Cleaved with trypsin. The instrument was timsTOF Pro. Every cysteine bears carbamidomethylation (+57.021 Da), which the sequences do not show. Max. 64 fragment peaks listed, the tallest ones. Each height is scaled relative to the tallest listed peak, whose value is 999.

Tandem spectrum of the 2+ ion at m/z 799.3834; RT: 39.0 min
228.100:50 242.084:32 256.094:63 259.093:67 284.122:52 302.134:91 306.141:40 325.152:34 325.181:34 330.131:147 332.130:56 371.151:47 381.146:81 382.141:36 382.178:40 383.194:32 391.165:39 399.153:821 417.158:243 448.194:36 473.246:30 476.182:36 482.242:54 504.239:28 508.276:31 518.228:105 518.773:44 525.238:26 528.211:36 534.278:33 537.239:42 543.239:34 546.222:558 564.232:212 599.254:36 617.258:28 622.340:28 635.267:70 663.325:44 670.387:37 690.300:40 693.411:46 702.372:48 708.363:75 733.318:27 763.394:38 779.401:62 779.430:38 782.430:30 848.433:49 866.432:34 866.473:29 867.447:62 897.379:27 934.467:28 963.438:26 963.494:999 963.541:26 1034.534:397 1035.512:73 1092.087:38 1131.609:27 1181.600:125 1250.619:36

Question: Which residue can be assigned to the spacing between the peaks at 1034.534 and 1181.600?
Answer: The residue mass of phenylalanine (F) is 147.068, which matches the gap of 147.066.

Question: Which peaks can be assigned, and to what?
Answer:
ion	m/z
y6	708.36
y7	779.40
y8	866.43
y9	963.49
y9²⁺	482.24
y10	1034.53
y11	1181.60
b2	259.09
b3	330.13
b4	417.16
b5	564.23
b6	635.27
y8-H2O	848.43
y9-H2O²⁺	473.25
y12-H2O	1250.62
b4-H2O	399.15
b5-H2O	546.22
b6-H2O	617.26
a3	302.13
int(PSASAE)	543.24

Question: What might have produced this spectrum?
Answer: (+42.01)-TDASFAPSASAEFVR - 0.99

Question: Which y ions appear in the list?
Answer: y6, y7, y8, y9, y10 and y11.